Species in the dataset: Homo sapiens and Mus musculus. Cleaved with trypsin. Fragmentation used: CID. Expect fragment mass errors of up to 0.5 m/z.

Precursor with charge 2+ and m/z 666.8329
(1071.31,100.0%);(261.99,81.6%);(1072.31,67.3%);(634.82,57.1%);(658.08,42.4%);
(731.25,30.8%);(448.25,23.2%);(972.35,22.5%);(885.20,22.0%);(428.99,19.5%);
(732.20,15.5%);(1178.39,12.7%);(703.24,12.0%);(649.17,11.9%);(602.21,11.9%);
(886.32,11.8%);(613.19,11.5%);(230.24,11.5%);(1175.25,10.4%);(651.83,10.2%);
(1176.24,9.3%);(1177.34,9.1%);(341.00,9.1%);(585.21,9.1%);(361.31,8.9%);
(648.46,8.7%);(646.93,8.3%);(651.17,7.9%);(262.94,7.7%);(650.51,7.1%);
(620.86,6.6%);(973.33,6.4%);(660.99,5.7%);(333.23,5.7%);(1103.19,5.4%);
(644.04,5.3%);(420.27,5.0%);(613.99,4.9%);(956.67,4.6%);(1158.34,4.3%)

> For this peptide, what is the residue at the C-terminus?
Arginine, i.e. R.

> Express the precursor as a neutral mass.
It comes to 1331.651 Da, via (m/z − 1.00728) × 2.

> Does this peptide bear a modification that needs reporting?
Yes, namely a TMT 6/10/11-plex tag on the N-terminus.

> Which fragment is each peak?
261.99,y2 +SR
602.21,y5 +PQD
885.20,y7 +PW
972.35,y8 +S
361.31,b1 +(tmt)-M
448.25,b2 +S
731.25,b4 +PW
1071.31,b7 +PQD
1158.34,b8 +S
585.21,y5-NH3
333.23,a1
420.27,a2
703.24,a4
658.08,precursor-H2O^2
732.20,b4+i
886.32,y7+i
973.33,y8+i
1072.31,b7+i

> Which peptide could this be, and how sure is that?
  (tmt)-MSPWPQDSR [99%]